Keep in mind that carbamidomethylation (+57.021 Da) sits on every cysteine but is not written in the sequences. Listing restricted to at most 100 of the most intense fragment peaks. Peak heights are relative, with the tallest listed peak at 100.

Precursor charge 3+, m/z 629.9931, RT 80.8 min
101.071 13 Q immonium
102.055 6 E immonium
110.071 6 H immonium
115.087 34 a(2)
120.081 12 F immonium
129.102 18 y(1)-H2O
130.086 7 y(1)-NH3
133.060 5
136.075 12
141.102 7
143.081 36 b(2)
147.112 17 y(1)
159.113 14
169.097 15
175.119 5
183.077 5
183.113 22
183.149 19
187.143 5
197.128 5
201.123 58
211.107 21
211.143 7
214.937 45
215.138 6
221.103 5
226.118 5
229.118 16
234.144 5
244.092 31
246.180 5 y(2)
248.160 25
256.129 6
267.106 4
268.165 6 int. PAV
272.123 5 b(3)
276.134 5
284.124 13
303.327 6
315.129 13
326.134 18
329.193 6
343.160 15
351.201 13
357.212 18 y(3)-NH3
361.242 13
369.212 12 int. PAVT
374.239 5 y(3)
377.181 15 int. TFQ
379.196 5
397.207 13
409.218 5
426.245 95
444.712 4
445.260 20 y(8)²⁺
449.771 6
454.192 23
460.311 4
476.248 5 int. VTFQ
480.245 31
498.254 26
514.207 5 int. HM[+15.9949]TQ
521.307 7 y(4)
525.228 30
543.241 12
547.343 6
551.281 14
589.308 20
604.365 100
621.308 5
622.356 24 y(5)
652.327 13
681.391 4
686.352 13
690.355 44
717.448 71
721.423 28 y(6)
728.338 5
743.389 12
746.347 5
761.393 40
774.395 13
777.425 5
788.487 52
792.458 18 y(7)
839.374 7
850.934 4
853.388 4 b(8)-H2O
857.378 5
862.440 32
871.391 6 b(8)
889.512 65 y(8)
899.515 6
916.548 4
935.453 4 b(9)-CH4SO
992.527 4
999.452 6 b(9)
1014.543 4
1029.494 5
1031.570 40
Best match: AAETLHM[+15.9949]TQPAVTFQVK (confidence 0.99)
Mods: oxidation on M7
Chemical formula: C83H134N22O26S
Calculated mass: 1886.9560 Da
Mass error: +0.8 ppm
Explained intensity: 25%
Backbone bonds with an ion: 11 of 16
Precursor neutral mass: 1886.957 Da

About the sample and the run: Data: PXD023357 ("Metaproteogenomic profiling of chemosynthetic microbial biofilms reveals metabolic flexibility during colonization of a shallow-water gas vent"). Experimental condition: organism: microbial mat metagenome (Epsilon- and Gammaproteobacteria); material: filamentous microbial biofilm; setting: shallow-water marine gas vent, about 3 m depth; extract: total protein, Laemmli buffer and urea, in-gel trypsin digest; method: label-free nanoLC-MS/MS, C18, Q Exactive HF, data-dependent acquisition. The sample was digested using trypsin.